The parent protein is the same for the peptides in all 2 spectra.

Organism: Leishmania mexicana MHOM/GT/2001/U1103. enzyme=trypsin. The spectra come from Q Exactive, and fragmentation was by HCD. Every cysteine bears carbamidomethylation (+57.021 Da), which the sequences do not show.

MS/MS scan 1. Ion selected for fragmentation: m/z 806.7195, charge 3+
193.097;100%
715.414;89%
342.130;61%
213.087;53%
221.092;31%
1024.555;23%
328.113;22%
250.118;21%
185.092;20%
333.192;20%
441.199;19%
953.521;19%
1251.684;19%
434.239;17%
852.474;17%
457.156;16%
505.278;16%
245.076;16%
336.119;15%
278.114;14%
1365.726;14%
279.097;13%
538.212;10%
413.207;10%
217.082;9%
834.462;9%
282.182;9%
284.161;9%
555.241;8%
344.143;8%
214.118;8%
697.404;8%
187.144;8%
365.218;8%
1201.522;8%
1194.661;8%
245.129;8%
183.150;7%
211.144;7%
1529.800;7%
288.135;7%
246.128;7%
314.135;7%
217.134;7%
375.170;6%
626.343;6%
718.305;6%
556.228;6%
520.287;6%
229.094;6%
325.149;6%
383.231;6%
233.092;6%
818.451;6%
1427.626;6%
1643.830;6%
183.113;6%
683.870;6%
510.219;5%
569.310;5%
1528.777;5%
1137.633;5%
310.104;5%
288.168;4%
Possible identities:
- GYDPDEVNYNGGLATHPLATWK, 0.99
Annotation:
| m/z | ion |
|---|---|
| 193.10 | a2 |
| 715.41 | y6 |
| 342.13 | internal PDE |
| 213.09 | internal DP |
| 221.09 | b2 |
| 1024.56 | y9 |
| 328.11 | internal DPD |
| 250.12 | internal NY-28 |
| 185.09 | internal DP-28 |
| 333.19 | y2 |
| 441.20 | internal PDEV |
| 953.52 | y8 |
| 1251.68 | y12 |
| 434.24 | y3 |
| 852.47 | y7 |
| 457.16 | internal DPDE |
| 505.28 | y4 |
| 245.08 | internal DE |
| 336.12 | b3 |
| 278.11 | internal NY |
| 1365.73 | y13 |
| 279.10 | internal YD |
| 217.08 | internal DE-28 |
| 834.46 | y7-18 |
| 282.18 | internal PLA |
| 555.24 | internal PDEVN |
| 344.14 | internal DEV |
| 214.12 | internal VN |
| 697.40 | y6-18 |
| 1194.66 | y11 |
| 183.15 | internal PL-28 |
| 211.14 | internal PL |
| 288.14 | internal TW |
| 626.34 | y12^2 |
| 718.31 | internal PDEVNY |
| 229.09 | internal NGG |
| 383.23 | internal PLAT |
| 569.31 | internal PLATW |
| 1528.78 | y14 |
| 1137.63 | y10 |

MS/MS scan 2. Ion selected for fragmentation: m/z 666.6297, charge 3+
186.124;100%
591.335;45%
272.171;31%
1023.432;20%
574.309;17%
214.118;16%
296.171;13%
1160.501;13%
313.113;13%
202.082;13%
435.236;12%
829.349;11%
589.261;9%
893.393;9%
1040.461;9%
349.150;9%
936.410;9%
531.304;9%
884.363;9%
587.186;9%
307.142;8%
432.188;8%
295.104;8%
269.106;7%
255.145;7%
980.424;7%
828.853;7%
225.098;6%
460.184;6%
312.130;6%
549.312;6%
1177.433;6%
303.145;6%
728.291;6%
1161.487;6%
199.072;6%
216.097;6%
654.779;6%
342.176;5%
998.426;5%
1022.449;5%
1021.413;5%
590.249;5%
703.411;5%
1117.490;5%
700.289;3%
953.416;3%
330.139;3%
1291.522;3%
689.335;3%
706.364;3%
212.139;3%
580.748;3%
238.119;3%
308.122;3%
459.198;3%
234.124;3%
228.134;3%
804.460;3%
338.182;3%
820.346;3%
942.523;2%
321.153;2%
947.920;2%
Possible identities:
- NVQSNFMHSSCDYRPR, 0.99
Annotation:
| m/z | ion |
|---|---|
| 186.12 | a2 |
| 591.34 | y4 |
| 272.17 | y2 |
| 1023.43 | y8-17 |
| 574.31 | y4-17 |
| 214.12 | b2 |
| 296.17 | y4^2 |
| 202.08 | internal SN |
| 829.35 | y13^2 M+1 |
| 589.26 | y9^2 |
| 1040.46 | y8 |
| 349.15 | internal SNF |
| 884.36 | y14-17^2 |
| 269.11 | internal MH |
| 255.15 | y2-17 |
| 828.85 | y13^2 |
| 225.10 | internal HS |
| 312.13 | internal HSS |
| 216.10 | internal QS |
| 654.78 | y10^2 |
| 342.18 | b3 |
| 1022.45 | y8-18 |
| 953.42 | y7 |
| 330.14 | internal QSN |
| 1291.52 | y10-17 |
| 689.34 | y5-17 |
| 706.36 | y5 |
| 580.75 | y9-17^2 |
| 228.13 | internal VQ |
| 820.35 | y13-17^2 |

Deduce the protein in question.
Uncharacterized protein (LMXM_06_0270, E9AKQ5).

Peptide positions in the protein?
GYDPDEVNYNGGLATHPLATWK (32-53), NVQSNFMHSSCDYRPR (199-214).

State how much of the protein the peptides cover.
The sequence coverage is 38 of 312 residues, equal to 12%.